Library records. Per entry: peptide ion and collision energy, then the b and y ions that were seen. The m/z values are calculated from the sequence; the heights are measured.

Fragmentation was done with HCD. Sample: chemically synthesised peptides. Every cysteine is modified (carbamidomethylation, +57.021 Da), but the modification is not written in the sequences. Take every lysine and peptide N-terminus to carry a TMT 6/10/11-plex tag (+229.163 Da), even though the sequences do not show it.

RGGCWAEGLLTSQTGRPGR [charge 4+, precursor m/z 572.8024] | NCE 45
165.100 40 y3²⁺
175.119 959 y1
193.639 40 b1²⁺
232.140 40 y2
250.661 40 b3²⁺
322.185 60 y6²⁺
329.193 519 y3
330.676 140 b4²⁺
386.215 60 y7²⁺
423.716 220 b5²⁺
429.731 110 y8²⁺
459.234 320 b6²⁺
480.254 200 y9²⁺
500.314 150 b3
523.756 380 b7²⁺
536.797 230 y10²⁺
542.316 70 y5
552.266 999 b8²⁺
593.339 60 y11²⁺
608.808 360 b9²⁺
621.849 230 y12²⁺
660.345 120 b4
686.371 130 y13²⁺
721.889 110 y14²⁺
846.424 110 b5
858.454 90 y8
959.502 90 y9
1103.525 260 b8
1216.609 90 b9

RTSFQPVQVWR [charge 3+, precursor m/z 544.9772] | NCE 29
175.119 490 y1
287.679 110 b3²⁺
361.213 170 b4²⁺
392.727 360 y6²⁺
425.243 999 b5²⁺
460.267 100 y3
473.769 200 b6²⁺
523.303 360 b7²⁺
587.333 759 b8²⁺
588.325 440 y4
636.867 589 b9²⁺
687.394 80 y5
721.419 50 b4
729.906 200 b10²⁺
784.446 749 y6
849.478 80 b5
912.505 50 y7

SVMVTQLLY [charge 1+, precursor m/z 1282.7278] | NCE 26
317.202 20 b1
416.271 70 b2
547.311 180 b3
646.380 370 b4
747.427 240 b5
875.486 519 b6
988.570 989 b7
1101.654 999 b8

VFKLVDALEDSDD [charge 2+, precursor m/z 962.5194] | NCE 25
249.072 20 y2
329.239 120 b1
451.131 30 y4
476.307 30 b2
580.173 50 y5
580.876 849 b6²⁺
616.394 170 b7²⁺
672.936 330 b8²⁺
693.257 40 y6
737.458 529 b9²⁺
764.294 110 y7
794.971 999 b10²⁺
833.565 50 b3
838.487 300 b11²⁺
879.321 50 y8
896.001 909 b12²⁺
946.649 40 b4
978.390 30 y9
1045.717 80 b5
1160.744 130 b6
1231.781 30 b7
1344.865 40 b8
1595.800 20 y12

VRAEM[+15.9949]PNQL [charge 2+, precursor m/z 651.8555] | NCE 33
132.102 30 y1
260.160 140 y2
343.213 100 b4²⁺
374.203 30 y3
416.731 230 b5²⁺
465.257 50 b6²⁺
471.256 270 y4
485.340 50 b2
522.279 390 b7²⁺
556.377 30 b3
586.308 999 b8²⁺
618.292 60 y5
685.419 210 b4
832.455 200 b5
974.472 30 y8
1043.551 90 b7
1171.609 10 b8

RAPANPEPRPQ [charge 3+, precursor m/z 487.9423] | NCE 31
147.076 30 y1
193.639 30 b1²⁺
229.158 30 b2²⁺
244.129 240 y2
249.145 10 y4²⁺
313.203 40 b4²⁺
362.193 130 y6²⁺
370.224 270 b5²⁺
386.271 20 b1
418.751 80 b6²⁺
483.272 999 b7²⁺
497.283 839 y4
531.798 20 b8²⁺
609.849 50 b9²⁺
625.398 30 b4
626.326 40 y5
723.378 330 y6
739.441 110 b5
837.421 40 y7
965.537 20 b7
1005.511 30 y9

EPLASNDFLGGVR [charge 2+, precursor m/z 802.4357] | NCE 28
175.119 100 y1
359.213 999 b1
388.230 30 y4
456.266 20 b2
501.314 20 y5
569.350 80 b3
623.333 100 y12²⁺
640.387 80 b4
648.383 400 y6
727.419 30 b5
763.410 20 y7
841.462 10 b6
877.453 20 y8
956.489 230 b7
964.485 70 y9
1035.522 60 y10
1103.557 30 b8
1148.606 20 y11
1216.641 30 b9
1245.659 430 y12
1273.663 20 b10
1330.684 20 b11
1429.752 20 b12

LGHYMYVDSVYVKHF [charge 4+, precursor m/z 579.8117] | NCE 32
166.086 60 y1
269.171 410 b3²⁺
303.145 340 y2
330.705 70 y3²⁺
343.254 20 b1
350.703 859 b4²⁺
380.239 50 y4²⁺
400.276 190 b2
416.223 450 b5²⁺
461.771 160 y5²⁺
497.755 300 b6²⁺
511.305 50 y6²⁺
537.335 999 b3
547.289 90 b7²⁺
554.821 220 y7²⁺
604.802 250 b8²⁺
612.335 320 y8²⁺
648.318 220 b9²⁺
660.403 310 y3
661.869 330 y9²⁺
672.034 20 b13³⁺
697.852 40 b10²⁺
700.398 130 b4
717.720 20 b14³⁺
743.401 460 y10²⁺
759.471 140 y4
779.384 20 b11²⁺
808.921 200 y11²⁺
831.438 60 b5
890.453 30 y12²⁺
922.535 170 y5
994.502 20 b6
1021.603 40 y6
1108.635 20 y7
1223.662 50 y8

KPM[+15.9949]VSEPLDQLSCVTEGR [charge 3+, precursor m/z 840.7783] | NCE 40
175.119 270 y1
181.095 110 y3²⁺
232.140 559 y2
294.218 260 b1²⁺
342.744 70 b2²⁺
416.262 150 b3²⁺
462.231 240 y4
465.796 70 b4²⁺
509.312 130 b5²⁺
525.256 10 y9²⁺
561.299 150 y5
573.833 250 b6²⁺
587.428 999 b1
622.360 70 b7²⁺
678.902 50 b8²⁺
684.481 40 b2
687.838 20 y12²⁺
721.330 220 y6
736.415 160 b9²⁺
800.444 80 b10²⁺
808.362 709 y7
831.516 20 b3
921.446 360 y8
930.585 20 b4
1017.617 30 b5
1049.504 709 y9
1146.659 40 b6
1164.531 440 y10
1277.615 170 y11
1374.668 480 y12
1503.711 50 y13
1590.743 60 y14
1689.811 20 y15

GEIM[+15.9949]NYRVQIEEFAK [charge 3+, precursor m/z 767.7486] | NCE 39
287.192 240 b1
376.276 999 y1
416.234 919 b2
447.313 629 y2
529.318 539 b3
555.284 40 b7²⁺
594.381 609 y3
668.848 60 b9²⁺
674.893 90 y9²⁺
676.354 100 b4
723.424 569 y4
725.390 70 b10²⁺
756.425 170 y10²⁺
789.911 50 b11²⁺
790.397 120 b5
813.446 160 y11²⁺
852.466 529 y5
854.432 60 b12²⁺
965.551 260 y6
1093.609 140 y7
1192.677 120 y8

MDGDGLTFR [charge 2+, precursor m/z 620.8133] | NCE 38
175.119 569 y1
322.187 70 y2
361.211 140 b1
423.235 40 y3
476.238 400 b2
533.259 50 b3
536.319 20 y4
593.341 999 y5
648.286 539 b4
705.307 250 b5
708.367 40 y6
765.389 410 y7
818.392 200 b6
880.416 110 y8
919.439 90 b7

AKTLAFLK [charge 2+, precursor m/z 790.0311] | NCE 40
301.207 260 b1
376.276 999 y1
436.802 130 b4²⁺
472.321 210 b5²⁺
489.360 400 y2
545.855 160 b6²⁺
602.397 100 b7²⁺
636.428 420 y3
639.931 140 y7²⁺
658.465 589 b2
707.465 390 y4
759.513 589 b3
820.549 250 y5
872.597 669 b4
921.597 290 y6
943.634 869 b5
1090.703 609 b6
1203.786 340 b7
1278.855 110 y7

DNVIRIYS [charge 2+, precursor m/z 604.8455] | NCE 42
106.050 20 y1
269.113 140 y2
345.197 320 b1
414.250 500 b5²⁺
459.240 509 b2
470.793 90 b6²⁺
552.324 50 b7²⁺
558.308 999 b3
651.382 50 y5
671.393 290 b4
750.451 50 y6
864.494 340 y7